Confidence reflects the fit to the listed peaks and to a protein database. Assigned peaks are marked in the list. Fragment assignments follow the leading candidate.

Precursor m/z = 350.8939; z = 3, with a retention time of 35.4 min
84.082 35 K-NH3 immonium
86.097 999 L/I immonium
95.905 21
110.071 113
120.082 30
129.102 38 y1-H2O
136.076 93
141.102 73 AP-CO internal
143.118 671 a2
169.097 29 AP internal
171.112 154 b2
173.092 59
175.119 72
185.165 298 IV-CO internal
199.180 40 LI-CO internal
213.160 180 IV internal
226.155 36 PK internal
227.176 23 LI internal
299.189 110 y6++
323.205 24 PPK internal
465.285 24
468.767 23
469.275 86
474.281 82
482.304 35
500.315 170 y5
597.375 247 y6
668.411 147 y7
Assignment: GLIVAPPKAGK
Estimated probability: 90%
Also possible: -
Modified residues: none
Monoisotopic mass: 1049.6597 Da
Precursor error: +0.1 ppm
Explained intensity: 84%
Observed mass: 1049.660 Da

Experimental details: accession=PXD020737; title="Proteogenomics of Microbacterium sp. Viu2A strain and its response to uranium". The sample was obtained from Microbacterium sp. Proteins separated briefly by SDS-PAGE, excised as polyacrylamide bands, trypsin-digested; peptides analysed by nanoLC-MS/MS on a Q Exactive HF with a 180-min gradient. Experimental condition: strain: Viu2A. Digestion protease: trypsin. Instrument = Q Exactive HF.